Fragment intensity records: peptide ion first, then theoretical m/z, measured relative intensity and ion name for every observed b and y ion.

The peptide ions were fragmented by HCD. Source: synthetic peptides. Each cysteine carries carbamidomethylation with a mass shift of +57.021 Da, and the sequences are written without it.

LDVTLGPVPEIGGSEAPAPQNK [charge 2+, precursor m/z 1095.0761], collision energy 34
147.113 (31) = y1
229.118 (41) = b2
261.156 (16) = y2
328.187 (12) = b3
429.234 (28) = b4
486.267 (70) = y4
599.340 (13) = b6
654.357 (72) = y6
725.394 (19) = y7
1055.512 (34) = y11
1168.596 (18) = y12
1394.691 (100) = y14
1535.795 (21) = b16
1590.812 (24) = y16
1647.834 (12) = y17

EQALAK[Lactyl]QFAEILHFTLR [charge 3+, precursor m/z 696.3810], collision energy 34
175.119 (24) = y1
258.108 (43) = b2
288.203 (11) = y2
329.146 (31) = b3
337.193 (14) = y5^2
389.251 (32) = y3
393.735 (7) = y6^2
442.230 (6) = b4
536.319 (64) = y4
550.317 (9) = y9^2
623.851 (19) = y10^2
673.378 (89) = y5
687.880 (17) = y11^2
786.462 (69) = y6
787.938 (28) = y12^2
823.457 (26) = y13^2
899.546 (51) = y7
1028.589 (61) = y8
1099.626 (99) = y9
1246.694 (100) = y10
1374.753 (49) = y11

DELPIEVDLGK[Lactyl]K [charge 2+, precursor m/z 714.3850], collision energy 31
147.113 (31) = y1
245.077 (100) = b2
347.229 (4) = y2
358.161 (10) = b3
404.250 (12) = y3
455.214 (6) = b4
487.282 (3) = y8^2
517.334 (14) = y4
535.808 (44) = y9^2
568.298 (2) = b5
592.350 (10) = y10^2
632.361 (12) = y5
641.332 (2) = b11^2
731.430 (14) = y6
796.409 (1) = b7
860.472 (39) = y7
911.436 (1) = b8
973.556 (12) = y8
1070.609 (60) = y9
1081.541 (1) = b10
1183.693 (1) = y10
1281.657 (1) = b11
1312.736 (1) = y11

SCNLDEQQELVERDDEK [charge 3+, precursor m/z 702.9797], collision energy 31
147.113 (22) = y1
248.070 (100) = b2
276.155 (56) = y2
331.659 (1) = y5^2
362.113 (32) = b3
391.182 (10) = y3
396.180 (2) = y6^2
445.714 (3) = y7^2
475.197 (11) = b4
502.256 (7) = y8^2
506.209 (4) = y4
566.778 (5) = y9^2
590.224 (3) = b5
630.807 (6) = y10^2
662.310 (12) = y5
694.836 (12) = y11^2
719.266 (2) = b6
759.358 (30) = y12^2
791.353 (17) = y6
801.365 (1) = b13^2
816.871 (65) = y13^2
873.413 (36) = y14^2
890.421 (18) = y7
930.435 (73) = y15^2
975.384 (1) = b8
1003.505 (26) = y8
1010.450 (1) = y16^2
1104.426 (1) = b9
1132.548 (13) = y9
1217.510 (1) = b10
1260.607 (8) = y10
1388.665 (3) = y11
1517.708 (1) = y12
1632.735 (1) = y13

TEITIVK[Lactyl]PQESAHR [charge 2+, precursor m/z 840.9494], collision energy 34
175.119 (11) = y1
231.098 (44) = b2
312.178 (2) = y2
344.182 (11) = b3
383.215 (1) = y3
412.704 (3) = y7^2
445.229 (18) = b4
470.247 (9) = y4
512.762 (4) = y8^2
558.313 (3) = b5
599.290 (2) = y5
657.382 (2) = b6
727.348 (2) = y6
824.401 (100) = y7
857.498 (1) = b7
1024.517 (46) = y8
1123.585 (57) = y9
1236.670 (17) = y10
1337.717 (20) = y11
1450.801 (3) = y12

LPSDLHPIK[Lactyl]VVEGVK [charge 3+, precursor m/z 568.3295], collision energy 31
147.113 (64) = y1
211.144 (28) = b2
246.181 (2) = y2
266.160 (2) = y5^2
303.203 (28) = y3
380.703 (6) = b7^2
413.203 (19) = b4
432.245 (14) = y4
437.245 (1) = b8^2
472.295 (8) = y8^2
520.821 (47) = y9^2
537.303 (9) = b9^2
589.351 (20) = y10^2
630.382 (7) = y6
645.893 (12) = y11^2
703.406 (21) = y12^2
729.404 (1) = b13^2
746.922 (68) = y13^2
760.399 (4) = b7
795.448 (74) = y14^2
830.498 (33) = y7
873.483 (1) = b8
943.582 (13) = y8
1040.635 (100) = y9
1073.599 (4) = b9
1172.667 (1) = b10
1177.694 (10) = y10